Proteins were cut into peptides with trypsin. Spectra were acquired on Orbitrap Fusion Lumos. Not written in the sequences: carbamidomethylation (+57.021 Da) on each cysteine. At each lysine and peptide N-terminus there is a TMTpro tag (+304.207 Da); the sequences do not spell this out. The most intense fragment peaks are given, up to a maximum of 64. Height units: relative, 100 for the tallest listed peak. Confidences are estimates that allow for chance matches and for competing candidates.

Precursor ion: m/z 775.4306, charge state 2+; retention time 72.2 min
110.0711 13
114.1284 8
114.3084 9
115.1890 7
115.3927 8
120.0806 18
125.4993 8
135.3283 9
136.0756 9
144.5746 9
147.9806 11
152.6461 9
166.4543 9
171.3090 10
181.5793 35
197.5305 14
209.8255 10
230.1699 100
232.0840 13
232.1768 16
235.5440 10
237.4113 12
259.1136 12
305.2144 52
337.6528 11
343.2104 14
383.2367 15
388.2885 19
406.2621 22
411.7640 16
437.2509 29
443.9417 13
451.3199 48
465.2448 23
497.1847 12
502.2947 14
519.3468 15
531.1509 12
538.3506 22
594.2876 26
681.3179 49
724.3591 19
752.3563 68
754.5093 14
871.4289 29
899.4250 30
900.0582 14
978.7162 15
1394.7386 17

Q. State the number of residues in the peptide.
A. It contains 8 residues.

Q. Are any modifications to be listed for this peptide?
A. Negative.

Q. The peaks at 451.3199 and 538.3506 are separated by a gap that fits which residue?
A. A difference of 87.0307 is observed; it matches serine (S), residue mass 87.0320.

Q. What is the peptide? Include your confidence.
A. CESAFLSK 99%

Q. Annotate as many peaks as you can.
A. 120.0806 (immonium F), 305.2144 (whole tag), 437.2509 (a1), 451.3199 (y1), 465.2448 (b1), 538.3506 (y2), 594.2876 (b2), 681.3179 (b3), 724.3591 (a4), 752.3563 (b4), 871.4289 (a5), 899.4250 (b5)

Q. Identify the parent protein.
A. Large ribosomal subunit protein eL24 (Rpl24, Q8BP67), residues 36 to 43.

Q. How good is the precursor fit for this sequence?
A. Calc. m/z 775.4306, error 0.0 ppm.